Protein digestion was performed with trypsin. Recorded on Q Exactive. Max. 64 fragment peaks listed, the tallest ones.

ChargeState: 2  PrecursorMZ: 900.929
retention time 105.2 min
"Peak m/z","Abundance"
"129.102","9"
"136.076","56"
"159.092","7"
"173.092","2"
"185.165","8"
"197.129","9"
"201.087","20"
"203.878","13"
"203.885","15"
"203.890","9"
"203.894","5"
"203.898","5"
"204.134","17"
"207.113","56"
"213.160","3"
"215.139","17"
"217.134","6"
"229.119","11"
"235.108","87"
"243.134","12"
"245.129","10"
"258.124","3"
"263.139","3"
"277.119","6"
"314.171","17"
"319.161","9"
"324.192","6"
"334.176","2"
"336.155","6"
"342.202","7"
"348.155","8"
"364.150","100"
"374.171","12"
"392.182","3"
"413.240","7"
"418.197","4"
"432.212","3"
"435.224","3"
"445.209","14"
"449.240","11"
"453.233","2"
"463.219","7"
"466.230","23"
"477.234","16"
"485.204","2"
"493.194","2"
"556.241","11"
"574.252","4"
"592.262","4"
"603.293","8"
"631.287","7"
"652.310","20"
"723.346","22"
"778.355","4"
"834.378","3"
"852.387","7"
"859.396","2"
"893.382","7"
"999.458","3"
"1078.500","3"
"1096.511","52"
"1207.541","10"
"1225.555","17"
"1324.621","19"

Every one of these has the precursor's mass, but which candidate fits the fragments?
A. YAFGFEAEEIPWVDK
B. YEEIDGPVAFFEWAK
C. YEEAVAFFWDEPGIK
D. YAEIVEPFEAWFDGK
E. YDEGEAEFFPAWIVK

The answer is D.

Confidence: 99%
Fragment ions: y2 204.134 | y3 319.161 | y4 466.230 | y5 652.310 | y6 723.346 | y7 852.387 | y8 999.458 | y9 1096.511 | y10 1225.555 | y11 1324.621 | b2 235.108 | b3 364.150 | b4 477.234 | b9 1078.500 | y1-H2O 129.102 | y7-H2O 834.378 | y10-H2O 1207.541 | a2 207.113 | a3 336.155 | a4 449.240 | int AE-CO 173.092 | int IV-CO 185.165 | int AE 201.087 | int IV 213.160 | int EI-CO 215.139 | int PF-CO 217.134 | int VE 229.119 | int EI 243.134 | int PF 245.129 | int AW 258.124 | int FE 277.119 | int AEI 314.171 | int EIV-H2O 324.192 | int EIV 342.202 | int FEA 348.155 | int EPF 374.171 | int AEIV 413.240 | int PFEA 445.209 | int PFEAW 631.287 | int PFEAWF 778.355 | Y immonium 136.076 | W immonium 159.092